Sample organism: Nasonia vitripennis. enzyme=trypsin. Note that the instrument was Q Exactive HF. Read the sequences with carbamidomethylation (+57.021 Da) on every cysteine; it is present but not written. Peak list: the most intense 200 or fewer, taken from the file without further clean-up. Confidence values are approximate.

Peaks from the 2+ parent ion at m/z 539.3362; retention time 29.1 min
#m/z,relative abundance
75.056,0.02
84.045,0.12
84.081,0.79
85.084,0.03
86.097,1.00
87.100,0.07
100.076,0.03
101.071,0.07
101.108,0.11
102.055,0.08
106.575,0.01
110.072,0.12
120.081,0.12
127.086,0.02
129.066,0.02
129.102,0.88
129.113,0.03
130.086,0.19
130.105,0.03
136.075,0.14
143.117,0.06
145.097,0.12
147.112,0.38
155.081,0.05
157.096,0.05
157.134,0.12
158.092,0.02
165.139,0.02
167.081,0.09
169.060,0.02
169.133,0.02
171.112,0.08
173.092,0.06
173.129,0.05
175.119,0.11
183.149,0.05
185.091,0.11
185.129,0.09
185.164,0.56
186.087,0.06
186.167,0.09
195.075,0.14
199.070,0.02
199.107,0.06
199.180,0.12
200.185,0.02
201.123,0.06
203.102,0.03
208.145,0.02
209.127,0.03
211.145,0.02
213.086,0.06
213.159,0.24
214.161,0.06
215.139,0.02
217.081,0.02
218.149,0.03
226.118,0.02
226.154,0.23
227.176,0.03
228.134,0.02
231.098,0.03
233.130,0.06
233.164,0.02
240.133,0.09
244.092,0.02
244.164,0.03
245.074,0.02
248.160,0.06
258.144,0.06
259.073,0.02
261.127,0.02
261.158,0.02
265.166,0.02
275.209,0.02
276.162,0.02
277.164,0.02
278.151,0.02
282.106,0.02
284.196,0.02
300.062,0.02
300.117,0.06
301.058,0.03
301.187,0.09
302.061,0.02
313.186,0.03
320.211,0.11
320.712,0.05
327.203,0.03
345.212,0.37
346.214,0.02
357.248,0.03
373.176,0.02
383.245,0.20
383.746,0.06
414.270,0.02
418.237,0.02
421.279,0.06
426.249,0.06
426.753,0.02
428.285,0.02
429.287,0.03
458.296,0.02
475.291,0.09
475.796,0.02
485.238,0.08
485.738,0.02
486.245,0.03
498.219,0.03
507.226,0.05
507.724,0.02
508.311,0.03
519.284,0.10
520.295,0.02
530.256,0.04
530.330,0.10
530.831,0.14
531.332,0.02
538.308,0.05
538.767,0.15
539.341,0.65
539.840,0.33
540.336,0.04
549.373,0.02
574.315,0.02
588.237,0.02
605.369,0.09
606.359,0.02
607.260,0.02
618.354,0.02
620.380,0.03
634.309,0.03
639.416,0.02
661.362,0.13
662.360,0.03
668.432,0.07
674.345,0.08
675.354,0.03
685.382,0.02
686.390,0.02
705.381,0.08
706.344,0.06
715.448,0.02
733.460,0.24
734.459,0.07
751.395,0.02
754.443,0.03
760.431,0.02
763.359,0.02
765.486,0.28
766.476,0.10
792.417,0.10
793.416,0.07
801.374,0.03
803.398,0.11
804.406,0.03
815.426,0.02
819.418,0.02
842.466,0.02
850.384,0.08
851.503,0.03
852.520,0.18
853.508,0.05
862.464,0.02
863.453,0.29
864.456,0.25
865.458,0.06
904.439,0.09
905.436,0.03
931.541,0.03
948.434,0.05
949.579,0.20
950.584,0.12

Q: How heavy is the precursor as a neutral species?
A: The neutral mass is 1076.658 Da, from (m/z − 1.00728) × 2.

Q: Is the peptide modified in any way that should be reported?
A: None.

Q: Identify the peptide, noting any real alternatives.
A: KPSPPLLPTK
Assignment confidence: firm, 99%

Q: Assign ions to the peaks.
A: y1 (147.112), y2 (248.160), y3 (345.212), y4 (458.296), y6 (668.432), y7 (765.486), y7++ (383.245), y8 (852.520), y9++ (475.291), b2 (226.154), b3 (313.186), b6 (620.380), b7 (733.460), y1-H2O (129.102), y1-NH3 (130.086), y3-H2O (327.203), b2-H2O (208.145), b2-NH3 (209.127), b7-H2O (715.448), a1 (101.108), p-H2O++ (530.330), internal PPLL (421.279), internal PSPPLL (605.369), K-NH3 immonium (84.081), L/I immonium (86.097), K-NH3 immonium isotope (85.084), L/I immonium isotope (87.100), y1-H2O isotope (130.105), y3 isotope (346.214), y7++ isotope (383.746), y9++ isotope (475.796), b7 isotope (734.459)
Apparently also in the isolation window: LVASSVTAATR (2+, m/z 538.31): y1 (175.119), b2 (213.159), b3 (284.196), y4 (418.237), y5 (519.284), y6 (618.354), y8 (792.417), y9 (863.453)